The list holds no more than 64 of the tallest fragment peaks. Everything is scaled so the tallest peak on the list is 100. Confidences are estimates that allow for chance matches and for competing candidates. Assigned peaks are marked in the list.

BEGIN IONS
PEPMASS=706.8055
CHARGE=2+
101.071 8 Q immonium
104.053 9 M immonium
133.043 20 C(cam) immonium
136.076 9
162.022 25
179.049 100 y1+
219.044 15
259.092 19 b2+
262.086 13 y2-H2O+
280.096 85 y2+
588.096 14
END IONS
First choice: EEMTQSQVSITC[+57.0215], 90%
Modifications: carbamidomethylation on C12
Elemental formula: C55H93N15O24S2
Monoisotopic mass: 1411.5959 Da
Explained intensity: 80%
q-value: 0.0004
Residues the ladder does not order: M3-I10

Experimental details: Species of origin: Rattus norvegicus. Digestion protease: trypsin.